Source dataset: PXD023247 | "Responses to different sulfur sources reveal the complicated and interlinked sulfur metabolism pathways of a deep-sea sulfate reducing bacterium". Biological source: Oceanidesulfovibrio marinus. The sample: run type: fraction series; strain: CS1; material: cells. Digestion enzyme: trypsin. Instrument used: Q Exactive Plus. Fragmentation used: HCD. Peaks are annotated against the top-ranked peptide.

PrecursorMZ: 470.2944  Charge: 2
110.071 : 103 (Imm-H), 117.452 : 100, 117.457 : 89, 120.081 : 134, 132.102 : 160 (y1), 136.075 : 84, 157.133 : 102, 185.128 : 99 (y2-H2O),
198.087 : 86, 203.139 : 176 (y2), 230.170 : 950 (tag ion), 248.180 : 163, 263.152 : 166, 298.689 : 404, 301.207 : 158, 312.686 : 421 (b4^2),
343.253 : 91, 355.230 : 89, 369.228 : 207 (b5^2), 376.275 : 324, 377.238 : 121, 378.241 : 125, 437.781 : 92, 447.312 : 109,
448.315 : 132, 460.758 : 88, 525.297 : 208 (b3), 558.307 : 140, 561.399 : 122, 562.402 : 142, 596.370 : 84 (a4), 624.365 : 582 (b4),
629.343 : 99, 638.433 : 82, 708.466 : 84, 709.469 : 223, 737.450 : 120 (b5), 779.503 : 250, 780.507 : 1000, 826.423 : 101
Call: (+229.16)-HTGVLAL
Confidence in the match: 0.95
Modified residues: a TMT 6/10/11-plex tag on the N-terminus
Chemical formula: C40[13C]4H75N10[15N]O11
Precursor error: -1.0 ppm
Explained intensity: 39%
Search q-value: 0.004
Source protein: Cell division protein FtsA (ftsA, A0A6P1ZMZ6)
Location: 224-230
Taxon: Oceanidesulfovibrio marinus
Neutral mass: 938.574 Da